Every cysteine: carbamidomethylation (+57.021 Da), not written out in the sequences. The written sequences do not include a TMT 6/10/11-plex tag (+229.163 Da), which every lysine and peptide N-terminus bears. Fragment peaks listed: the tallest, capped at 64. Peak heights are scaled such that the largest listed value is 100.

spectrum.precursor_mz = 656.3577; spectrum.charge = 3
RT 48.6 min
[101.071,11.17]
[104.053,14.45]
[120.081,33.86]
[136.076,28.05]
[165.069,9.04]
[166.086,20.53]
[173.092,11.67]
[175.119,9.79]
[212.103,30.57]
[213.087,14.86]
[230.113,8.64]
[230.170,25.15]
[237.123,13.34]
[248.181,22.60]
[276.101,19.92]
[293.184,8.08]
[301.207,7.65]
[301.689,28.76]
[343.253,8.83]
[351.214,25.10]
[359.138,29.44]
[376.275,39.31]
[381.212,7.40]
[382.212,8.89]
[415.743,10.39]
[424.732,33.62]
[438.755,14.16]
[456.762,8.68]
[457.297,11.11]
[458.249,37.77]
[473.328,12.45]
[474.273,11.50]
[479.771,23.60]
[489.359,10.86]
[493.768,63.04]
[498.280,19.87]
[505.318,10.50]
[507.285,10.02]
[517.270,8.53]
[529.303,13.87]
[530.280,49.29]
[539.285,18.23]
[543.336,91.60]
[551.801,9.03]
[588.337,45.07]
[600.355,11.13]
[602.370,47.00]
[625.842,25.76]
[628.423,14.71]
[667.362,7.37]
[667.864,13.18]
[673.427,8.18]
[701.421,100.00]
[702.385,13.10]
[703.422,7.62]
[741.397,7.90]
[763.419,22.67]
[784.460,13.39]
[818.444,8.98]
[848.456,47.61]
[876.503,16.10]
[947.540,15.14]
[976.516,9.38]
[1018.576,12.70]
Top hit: IQEYLAAMDTPEK [99%]
Chemical formula: C82[13C]8H145N17[15N]2O27S
Calculated monoisotopic mass: 1966.0487 Da
Matched intensity: 23%
Bonds covered: 11 of 12
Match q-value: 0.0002
Observed mass: 1966.051 Da
Peaks accounted for: y3 (602.370), y1 (376.275), y3++ (301.689), imm. Y (136.076), intact tag (230.170), b4 (763.419), b5 (876.503), b6 (947.540), imm. M (104.053), b7 (1018.576), imm. Q (101.071), b3 (600.355), y2 (505.318), y5 (818.444), b1 (343.253), y4 (703.422)

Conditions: Sample from Oceanidesulfovibrio marinus. Digest: trypsin. Fragmentation by HCD; spectra measured on Q Exactive Plus.